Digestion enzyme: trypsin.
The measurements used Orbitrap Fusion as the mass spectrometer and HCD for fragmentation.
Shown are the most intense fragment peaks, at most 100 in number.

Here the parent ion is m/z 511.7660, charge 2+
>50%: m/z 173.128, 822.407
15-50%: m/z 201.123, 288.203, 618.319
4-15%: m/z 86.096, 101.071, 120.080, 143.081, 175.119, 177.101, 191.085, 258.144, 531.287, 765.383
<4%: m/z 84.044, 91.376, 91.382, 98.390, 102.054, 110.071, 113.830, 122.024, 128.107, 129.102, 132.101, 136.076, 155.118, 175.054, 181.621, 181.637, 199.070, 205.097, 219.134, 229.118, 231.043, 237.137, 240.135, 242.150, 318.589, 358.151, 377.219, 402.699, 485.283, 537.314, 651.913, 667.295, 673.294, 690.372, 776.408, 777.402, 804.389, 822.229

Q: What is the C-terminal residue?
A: Arginine, R.

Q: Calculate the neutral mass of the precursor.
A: Evaluating 2 × (m/z − 1.00728) gives 1021.517 Da.

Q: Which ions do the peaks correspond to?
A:
86.096	immonium L/I
120.080	immonium F
173.128	a2
175.119	y1
177.101	GF-CO internal
201.123	b2
205.097	GF internal
229.118	DI internal
240.135	b3-H2O
258.144	b3
288.203	y2
402.699	y8-H2O++
531.287	y5
618.319	y6
765.383	y7
822.407	y8

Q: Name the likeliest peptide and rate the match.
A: TVGFSGADIR (near certain)

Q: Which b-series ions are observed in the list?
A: b2 and b3.